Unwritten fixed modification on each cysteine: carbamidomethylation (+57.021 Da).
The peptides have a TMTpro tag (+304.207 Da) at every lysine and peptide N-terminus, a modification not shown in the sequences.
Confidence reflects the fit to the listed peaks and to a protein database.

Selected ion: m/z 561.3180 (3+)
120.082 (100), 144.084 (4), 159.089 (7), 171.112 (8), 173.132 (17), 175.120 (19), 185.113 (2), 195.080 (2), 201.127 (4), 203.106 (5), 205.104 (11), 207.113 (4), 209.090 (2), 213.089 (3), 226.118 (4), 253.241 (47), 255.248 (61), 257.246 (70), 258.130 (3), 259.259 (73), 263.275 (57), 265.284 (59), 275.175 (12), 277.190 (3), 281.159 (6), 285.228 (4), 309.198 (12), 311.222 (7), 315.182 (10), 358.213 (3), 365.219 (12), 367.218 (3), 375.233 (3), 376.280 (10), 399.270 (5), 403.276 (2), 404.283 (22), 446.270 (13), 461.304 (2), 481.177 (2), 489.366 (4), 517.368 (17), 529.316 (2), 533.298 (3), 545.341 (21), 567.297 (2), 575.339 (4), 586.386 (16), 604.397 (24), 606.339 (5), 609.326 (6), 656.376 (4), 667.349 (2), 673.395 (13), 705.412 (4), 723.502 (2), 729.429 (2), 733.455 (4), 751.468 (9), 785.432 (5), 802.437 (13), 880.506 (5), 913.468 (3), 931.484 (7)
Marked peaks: immonium F (120.08), y1 (175.12), y3-NH3 (358.21), y3 (375.23), b1 (404.28), y4 (446.27), a2 (489.37), b2 (517.37), y5 (545.34), b3-H2O (586.39), b3 (604.40), y6-NH3 (656.38), y6 (673.40), b4-H2O (733.46), b4 (751.47), y7 (802.44), b5 (880.51), y8-H2O (913.47), y8 (931.48)
Ranking:
* VISFEEQVASIR (0.99)
Precursor error: -2.9 ppm; Matched intensity: 34%; Backbone bonds with an ion: 10 of 11; Protein's organism: Cricetulus griseus; Order not fixed by the main ion series: S10-I11

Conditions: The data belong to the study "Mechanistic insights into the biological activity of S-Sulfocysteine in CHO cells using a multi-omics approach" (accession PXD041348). Sample: Cricetulus griseus. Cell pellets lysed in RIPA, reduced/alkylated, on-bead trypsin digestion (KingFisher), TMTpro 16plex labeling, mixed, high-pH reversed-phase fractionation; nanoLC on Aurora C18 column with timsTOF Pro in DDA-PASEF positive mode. Recorded for this sample: run type: fraction series; strain: CHO-K1 GS; material: cells; extract: tryptic peptides, high pH reversed-phase fraction; fraction: fraction 3. Proteolytic enzyme: trypsin. The instrument was timsTOF Pro.